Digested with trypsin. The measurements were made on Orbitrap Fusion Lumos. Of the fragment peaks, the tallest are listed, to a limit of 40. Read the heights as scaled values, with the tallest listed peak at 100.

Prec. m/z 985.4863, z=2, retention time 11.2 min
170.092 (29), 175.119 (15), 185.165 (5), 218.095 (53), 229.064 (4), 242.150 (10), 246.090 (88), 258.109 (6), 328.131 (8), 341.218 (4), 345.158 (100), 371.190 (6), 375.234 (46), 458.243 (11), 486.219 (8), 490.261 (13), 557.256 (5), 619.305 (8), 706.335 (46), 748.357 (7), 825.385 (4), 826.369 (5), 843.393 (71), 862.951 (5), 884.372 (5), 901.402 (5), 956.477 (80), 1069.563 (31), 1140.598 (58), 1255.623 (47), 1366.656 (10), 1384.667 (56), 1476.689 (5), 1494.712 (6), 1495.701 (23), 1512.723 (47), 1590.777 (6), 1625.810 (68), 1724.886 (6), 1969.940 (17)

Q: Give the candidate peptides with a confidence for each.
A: {"NMVLQEDAILHSEDSLR": 0.99}

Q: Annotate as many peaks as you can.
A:
345.16 b3
246.09 b2
956.48 y8
843.39 y7
1625.81 y14
1140.60 y10
1384.67 y12
218.10 a2
1512.72 y13
1255.62 y11
706.34 y6
375.23 y3
1069.56 y9
1495.70 y13-NH3
175.12 y1
490.26 y4
458.24 b4
1366.66 y12-H2O
242.15 internal-LQ
328.13 b3-NH3
619.31 y5
486.22 internal-LQED
748.36 y13-NH3 2+
1494.71 y13-H2O
1724.89 y15
371.19 internal-LQE
258.11 internal-QE
826.37 y7-NH3
884.37 b8-NH3
862.95 y15 2+
901.40 b8
229.06 b2-NH3
341.22 internal-VLQ
825.39 y7-H2O